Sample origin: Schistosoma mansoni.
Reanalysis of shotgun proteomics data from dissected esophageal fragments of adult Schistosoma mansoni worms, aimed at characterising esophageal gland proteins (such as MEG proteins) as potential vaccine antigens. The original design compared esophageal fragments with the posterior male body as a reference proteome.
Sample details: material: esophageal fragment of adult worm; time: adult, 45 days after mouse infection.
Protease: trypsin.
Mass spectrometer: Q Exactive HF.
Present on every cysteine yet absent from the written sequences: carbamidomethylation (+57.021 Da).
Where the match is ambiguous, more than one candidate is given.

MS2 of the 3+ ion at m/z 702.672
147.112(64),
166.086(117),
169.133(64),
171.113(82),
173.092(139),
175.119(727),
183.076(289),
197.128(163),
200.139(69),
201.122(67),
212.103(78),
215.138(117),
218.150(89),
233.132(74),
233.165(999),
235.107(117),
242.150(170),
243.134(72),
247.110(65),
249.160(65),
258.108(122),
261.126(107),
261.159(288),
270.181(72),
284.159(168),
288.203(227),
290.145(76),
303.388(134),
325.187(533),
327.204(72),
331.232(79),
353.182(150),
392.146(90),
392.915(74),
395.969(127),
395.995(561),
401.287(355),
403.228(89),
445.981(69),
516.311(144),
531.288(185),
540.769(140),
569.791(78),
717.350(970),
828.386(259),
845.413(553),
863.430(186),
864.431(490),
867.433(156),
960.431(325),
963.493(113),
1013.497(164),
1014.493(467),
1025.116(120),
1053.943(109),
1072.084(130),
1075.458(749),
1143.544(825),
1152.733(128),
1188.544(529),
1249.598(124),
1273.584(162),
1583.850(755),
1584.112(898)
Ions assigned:
y(1): 175.119
y(2): 290.145
y(3): 403.228
y(4): 531.288
y(6): 717.350
y(7): 845.413
y(8): 960.431
y(9): 1075.458
y(10): 1188.544
b(3): 258.108
y(7)-NH3: 828.386
b(2)-H2O: 183.076
b(4)-H2O: 353.182
a(2): 173.092
int. AGI: 242.150
Proposed peptide: EAGISTLVM[Oxidation]LDDQGEQLDR
Conf.: very strong
Other contenders: -
Modified residues: oxidation on M9 | Chemical formula: C86H144N24O35S | Monoisotopic mass: 2104.9947 Da | Share of listed intensity explained: 34% | Backbone bonds with an ion: 10 of 18 | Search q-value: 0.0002 | Measured neutral mass: 2104.994 Da